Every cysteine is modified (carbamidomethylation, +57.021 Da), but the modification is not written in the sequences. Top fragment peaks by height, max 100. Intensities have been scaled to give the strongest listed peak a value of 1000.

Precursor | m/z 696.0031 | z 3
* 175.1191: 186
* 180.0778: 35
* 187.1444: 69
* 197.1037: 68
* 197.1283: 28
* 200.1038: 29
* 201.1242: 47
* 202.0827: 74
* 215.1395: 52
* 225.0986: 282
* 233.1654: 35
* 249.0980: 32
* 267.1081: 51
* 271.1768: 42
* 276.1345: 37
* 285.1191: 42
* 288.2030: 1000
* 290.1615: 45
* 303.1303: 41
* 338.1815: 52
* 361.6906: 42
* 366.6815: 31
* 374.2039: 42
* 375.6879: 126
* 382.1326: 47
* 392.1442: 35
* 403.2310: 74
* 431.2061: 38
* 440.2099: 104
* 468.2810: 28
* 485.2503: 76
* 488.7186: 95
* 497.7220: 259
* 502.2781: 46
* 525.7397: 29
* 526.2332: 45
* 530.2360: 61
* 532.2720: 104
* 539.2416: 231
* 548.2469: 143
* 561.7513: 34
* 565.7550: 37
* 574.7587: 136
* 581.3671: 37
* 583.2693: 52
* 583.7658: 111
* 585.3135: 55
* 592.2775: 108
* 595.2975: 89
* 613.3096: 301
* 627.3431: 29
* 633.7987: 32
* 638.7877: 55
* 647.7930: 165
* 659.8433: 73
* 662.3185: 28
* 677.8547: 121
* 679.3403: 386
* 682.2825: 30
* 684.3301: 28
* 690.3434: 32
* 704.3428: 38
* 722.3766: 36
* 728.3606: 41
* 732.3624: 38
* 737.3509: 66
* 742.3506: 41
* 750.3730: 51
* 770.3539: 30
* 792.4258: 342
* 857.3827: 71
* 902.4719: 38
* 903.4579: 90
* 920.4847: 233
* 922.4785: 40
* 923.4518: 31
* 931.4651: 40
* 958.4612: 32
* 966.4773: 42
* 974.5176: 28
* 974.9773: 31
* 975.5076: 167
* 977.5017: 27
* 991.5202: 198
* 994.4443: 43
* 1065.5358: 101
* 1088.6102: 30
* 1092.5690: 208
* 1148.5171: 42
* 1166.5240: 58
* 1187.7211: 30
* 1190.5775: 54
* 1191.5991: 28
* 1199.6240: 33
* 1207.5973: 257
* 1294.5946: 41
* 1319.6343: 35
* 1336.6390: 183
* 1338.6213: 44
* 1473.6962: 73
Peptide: HSLFQHEDTAQLFEDIR
Match confidence: almost certain
Modifications: none | Molecular formula: C92H136N26O30 | Calculated mass: 2084.9916 Da | Error: -2.0 ppm | Matched intensity: 74% | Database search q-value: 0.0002
Fragment ions:
175.1191	y1
288.2030	y2
403.2310	y3
532.2720	y4
679.3403	y5
792.4258	y6
920.4847	y7
991.5202	y8
1092.5690	y9
1207.5973	y10
1336.6390	y11
1473.6962	y12
737.3509	y12++
931.4651	y15++
974.9773	y16++
225.0986	b2
338.1815	b3
485.2503	b4
613.3096	b5
750.3730	b6
375.6879	b6++
440.2099	b7++
994.4443	b8
497.7220	b8++
548.2469	b9++
1166.5240	b10
583.7658	b10++
647.7930	b11++
704.3428	b12++
271.1768	y2-NH3
662.3185	y5-NH3
902.4719	y7-H2O
903.4579	y7-NH3
1190.5775	y10-NH3
595.2975	b5-H2O
732.3624	b6-H2O
366.6815	b6-H2O++
431.2061	b7-H2O++
488.7186	b8-H2O++
539.2416	b9-H2O++
1148.5171	b10-H2O
574.7587	b10-H2O++
638.7877	b11-H2O++
197.1037	a2
585.3135	a5
722.3766	a6
200.1038	internal AQ
201.1242	internal SL
249.0980	internal HE-H2O
267.1081	internal HE
276.1345	internal FQ
392.1442	internal FED

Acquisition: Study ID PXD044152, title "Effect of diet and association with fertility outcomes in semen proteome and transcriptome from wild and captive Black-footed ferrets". The sample originates from Mustela nigripes. The sample: material: semen (pooled by diet group); method: C18 nanoLC 60 min, Orbitrap Exploris 480, data-dependent acquisition. Enzyme used for proteolysis: trypsin.